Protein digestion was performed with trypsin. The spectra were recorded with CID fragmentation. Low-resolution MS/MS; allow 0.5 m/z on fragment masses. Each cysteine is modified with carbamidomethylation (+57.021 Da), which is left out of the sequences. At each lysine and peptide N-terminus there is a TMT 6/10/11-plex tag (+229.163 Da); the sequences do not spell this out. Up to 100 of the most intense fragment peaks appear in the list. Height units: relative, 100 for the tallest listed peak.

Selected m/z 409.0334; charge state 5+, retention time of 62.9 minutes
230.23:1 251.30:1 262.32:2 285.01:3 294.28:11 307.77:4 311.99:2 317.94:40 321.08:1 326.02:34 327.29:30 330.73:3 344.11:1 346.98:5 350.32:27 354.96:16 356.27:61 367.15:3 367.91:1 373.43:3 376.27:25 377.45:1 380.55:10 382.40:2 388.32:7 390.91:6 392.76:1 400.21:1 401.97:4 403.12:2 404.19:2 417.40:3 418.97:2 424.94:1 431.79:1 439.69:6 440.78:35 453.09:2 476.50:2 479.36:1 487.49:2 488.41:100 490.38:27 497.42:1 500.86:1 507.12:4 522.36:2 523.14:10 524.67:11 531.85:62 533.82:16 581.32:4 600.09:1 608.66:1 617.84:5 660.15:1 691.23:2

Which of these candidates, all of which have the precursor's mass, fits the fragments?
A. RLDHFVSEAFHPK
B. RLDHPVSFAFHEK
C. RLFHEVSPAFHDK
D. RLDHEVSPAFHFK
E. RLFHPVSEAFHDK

D.

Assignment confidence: 0.99
Peaks accounted for: b3++ (307.77), y6+++ (326.02), b6+++ (327.29), y3++ (330.73), y7+++ (354.96), b7+++ (356.27), y1+ (376.27), y1+ isotope (377.45), b5++ (440.78), y6++ (488.41), b6++ (490.38), b7-H2O++ (524.67), y7++ (531.85), b7++ (533.82), y8++ (581.32), b9++ (617.84)